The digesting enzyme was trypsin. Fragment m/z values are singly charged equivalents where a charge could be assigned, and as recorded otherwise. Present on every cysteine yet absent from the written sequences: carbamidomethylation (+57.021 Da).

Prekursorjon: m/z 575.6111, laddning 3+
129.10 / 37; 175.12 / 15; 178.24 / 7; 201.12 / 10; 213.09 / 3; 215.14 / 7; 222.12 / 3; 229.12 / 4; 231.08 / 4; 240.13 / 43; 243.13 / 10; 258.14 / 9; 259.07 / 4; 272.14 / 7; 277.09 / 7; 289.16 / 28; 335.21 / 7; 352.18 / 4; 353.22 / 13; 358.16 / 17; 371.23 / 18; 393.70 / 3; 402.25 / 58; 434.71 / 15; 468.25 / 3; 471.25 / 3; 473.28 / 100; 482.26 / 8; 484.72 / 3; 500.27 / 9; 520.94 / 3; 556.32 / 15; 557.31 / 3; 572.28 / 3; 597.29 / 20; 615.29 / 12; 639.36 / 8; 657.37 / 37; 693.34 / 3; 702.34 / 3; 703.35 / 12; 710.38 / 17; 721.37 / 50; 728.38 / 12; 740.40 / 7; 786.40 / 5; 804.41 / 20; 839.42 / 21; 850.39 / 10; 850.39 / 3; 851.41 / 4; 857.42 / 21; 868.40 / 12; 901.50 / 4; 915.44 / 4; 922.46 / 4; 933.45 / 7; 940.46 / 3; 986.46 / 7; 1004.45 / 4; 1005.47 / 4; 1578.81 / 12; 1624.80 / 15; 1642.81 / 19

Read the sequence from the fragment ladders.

Precursor m/z = 575.6111, charge = 3+, neutral mass = 1723.811 Da.

y ions, from the C-terminus, starting at water plus a proton (19.018):
y1 175.12: +156.10 = R
y2 289.16: +114.04 = N
y3 402.25: +113.09 = L/I
y4 473.28: +71.03 = A
y6 721.37: +248.09 = perhaps M(+15.99) + T (order unknown)
y7 868.40: +147.03 = M(+15.99)
Remaining mass between the last y ion and MH+: 856.42 = a gap that this step does not resolve

b series from the N-terminal end, starting value H+ (1.007):
b2 258.14: +257.13 = perhaps A + W, or E + K, or R + T (order unknown)
b3 371.23: +113.09 = L/I
b4 500.27: +129.04 = E
b5 615.29: +115.02 = D
b6 728.38: +113.09 = L/I
b7 857.42: +129.04 = E

The steps fix {257.13}LEDLEM(ox){248.09}ALNR, where a mass stands for residues that they leave open. Mass does not tell L from I, so L stands for either.

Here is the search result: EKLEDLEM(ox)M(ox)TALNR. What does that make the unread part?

EK accounts for the 257.13 gap (calc. 257.138).
M(ox)T accounts for the 248.09 gap (calc. 248.083).
The peptide's calculated mass is 1723.812 Da.

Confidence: 99%
Peaks accounted for: 175.12 is y1 | 201.12 is DL-CO internal | 215.14 is LE-CO internal | 229.12 is DL internal | 240.13 is b2-H2O | 243.13 is LE internal | 258.14 is b2 | 259.07 is EM(ox)-H2O internal | 272.14 is y2-NH3 | 277.09 is EM(ox) internal | 289.16 is y2 | 352.18 is y6-H2O++ | 353.22 is b3-H2O | 358.16 is LED internal | 371.23 is b3 | 402.25 is y3 | 434.71 is y7++ | 471.25 is LEDL internal | 473.28 is y4 | 482.26 is b4-H2O | 500.27 is b4 | 556.32 is y5-H2O | 597.29 is b5-H2O | 615.29 is b5 | 657.37 is y6-CH4SO | 703.35 is y6-H2O | 710.38 is b6-H2O | 721.37 is y6 | 728.38 is b6 | 804.41 is y7-CH4SO | 839.42 is b7-H2O | 850.39 is y7-H2O | 857.42 is b7 | 868.40 is y7 | 933.45 is y8-CH4SO | 940.46 is b8-CH4SO